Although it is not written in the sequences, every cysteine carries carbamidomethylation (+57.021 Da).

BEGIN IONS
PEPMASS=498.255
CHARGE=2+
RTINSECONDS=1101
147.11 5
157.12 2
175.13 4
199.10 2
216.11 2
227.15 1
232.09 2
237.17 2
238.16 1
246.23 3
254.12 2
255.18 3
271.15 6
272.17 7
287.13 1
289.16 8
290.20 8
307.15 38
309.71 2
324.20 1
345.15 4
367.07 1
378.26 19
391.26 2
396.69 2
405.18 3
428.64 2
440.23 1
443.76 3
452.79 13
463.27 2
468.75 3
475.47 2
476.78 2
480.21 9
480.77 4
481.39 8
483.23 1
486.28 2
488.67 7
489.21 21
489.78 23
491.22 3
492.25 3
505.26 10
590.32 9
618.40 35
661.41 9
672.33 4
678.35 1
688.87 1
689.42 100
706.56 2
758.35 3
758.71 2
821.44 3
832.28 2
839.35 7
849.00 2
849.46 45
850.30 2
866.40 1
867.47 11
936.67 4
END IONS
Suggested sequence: RFSNIACK (99%)
PTMs: only the fixed ones
Calculated mass: 994.5018 Da
Intensity explained: 64%
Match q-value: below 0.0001
Source protein: 40S ribosomal protein S18 (AB1Y20_019930, A0AB34JVX1)
Ions assigned: 147.11 y1, 307.15 y2, 378.26 y3, 491.22 y4, 246.23 y4 2+, 839.35 y7, 505.26 b4, 618.40 b5, 309.71 b5 2+, 689.42 b6, 849.46 b7, 289.16 y2-H2O, 672.33 b6-NH3, 590.32 a5, 661.41 a6, 489.21 precursor-H2O 2+, 850.30 b7 isotope

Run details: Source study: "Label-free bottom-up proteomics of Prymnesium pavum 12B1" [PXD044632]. The sample was obtained from Prymnesium parvum. Conditions of this sample: strain: 12B1; material: lyophilized cell pellet; extract: tryptic peptides (urea/SDS lysate). Cleavage enzyme: trypsin. These are CID spectra acquired on Orbitrap Fusion. The fragment scans are low resolution (about ±0.5 m/z).